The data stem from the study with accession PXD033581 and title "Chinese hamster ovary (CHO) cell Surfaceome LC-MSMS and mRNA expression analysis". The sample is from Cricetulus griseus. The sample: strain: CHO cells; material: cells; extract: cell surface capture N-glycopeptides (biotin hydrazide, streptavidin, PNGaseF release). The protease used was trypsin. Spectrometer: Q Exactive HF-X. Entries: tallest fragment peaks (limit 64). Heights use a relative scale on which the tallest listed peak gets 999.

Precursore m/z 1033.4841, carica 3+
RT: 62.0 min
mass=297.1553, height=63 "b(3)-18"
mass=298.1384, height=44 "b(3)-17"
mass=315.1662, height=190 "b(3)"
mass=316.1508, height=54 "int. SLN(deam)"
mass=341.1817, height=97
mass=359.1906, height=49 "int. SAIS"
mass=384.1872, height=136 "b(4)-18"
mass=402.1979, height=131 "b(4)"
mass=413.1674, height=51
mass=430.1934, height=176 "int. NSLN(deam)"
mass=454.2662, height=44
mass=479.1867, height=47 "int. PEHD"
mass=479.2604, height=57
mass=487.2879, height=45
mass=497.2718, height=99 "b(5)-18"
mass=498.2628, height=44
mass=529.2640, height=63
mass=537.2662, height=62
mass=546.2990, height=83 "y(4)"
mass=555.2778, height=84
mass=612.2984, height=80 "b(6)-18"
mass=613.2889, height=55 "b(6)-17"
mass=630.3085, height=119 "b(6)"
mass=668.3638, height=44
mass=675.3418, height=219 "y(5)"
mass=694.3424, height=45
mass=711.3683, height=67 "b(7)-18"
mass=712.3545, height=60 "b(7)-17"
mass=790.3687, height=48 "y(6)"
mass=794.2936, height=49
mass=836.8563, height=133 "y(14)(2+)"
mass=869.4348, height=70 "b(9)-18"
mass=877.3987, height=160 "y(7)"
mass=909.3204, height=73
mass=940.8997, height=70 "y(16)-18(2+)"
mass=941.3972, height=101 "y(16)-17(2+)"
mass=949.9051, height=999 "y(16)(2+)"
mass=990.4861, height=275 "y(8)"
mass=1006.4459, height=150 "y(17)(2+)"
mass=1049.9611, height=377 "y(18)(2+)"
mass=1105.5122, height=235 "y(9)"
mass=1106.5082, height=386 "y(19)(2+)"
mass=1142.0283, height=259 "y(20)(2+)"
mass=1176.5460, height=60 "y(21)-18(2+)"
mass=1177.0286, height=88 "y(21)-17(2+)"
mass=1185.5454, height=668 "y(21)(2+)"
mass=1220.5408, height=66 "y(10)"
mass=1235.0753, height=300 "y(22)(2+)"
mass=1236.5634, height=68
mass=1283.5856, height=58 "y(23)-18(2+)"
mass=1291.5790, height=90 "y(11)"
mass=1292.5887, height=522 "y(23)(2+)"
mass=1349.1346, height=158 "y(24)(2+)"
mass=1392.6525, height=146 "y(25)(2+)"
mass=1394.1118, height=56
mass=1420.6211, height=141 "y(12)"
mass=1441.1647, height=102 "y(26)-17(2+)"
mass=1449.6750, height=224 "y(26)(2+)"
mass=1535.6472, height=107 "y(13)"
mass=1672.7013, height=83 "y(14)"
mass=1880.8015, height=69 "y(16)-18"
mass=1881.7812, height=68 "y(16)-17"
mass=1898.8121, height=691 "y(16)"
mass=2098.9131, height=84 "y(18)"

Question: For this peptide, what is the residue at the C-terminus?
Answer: That is lysine (K).

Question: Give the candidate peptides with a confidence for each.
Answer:
#1 TVNSLN(deam)VSAISIPEHDEADDISDENREK - confident, 99%

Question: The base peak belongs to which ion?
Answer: At m/z 949.9051: y(16)(2+), corresponding to the last 16 residues (PEHDEADDISDENREK), charge 2+.

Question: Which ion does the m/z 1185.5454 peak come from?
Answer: mz=1185.5454; ion=y(21)(2+); description=the last 21 residues (SAISIPEHDEADDISDENREK), charge 2+

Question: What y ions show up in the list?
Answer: y4, y5, y6, y7, y8, y9, y10, y11, y12, y13, y14, y16, y17, y18, y19, y20, y21, y22, y23, y24, y25 and y26.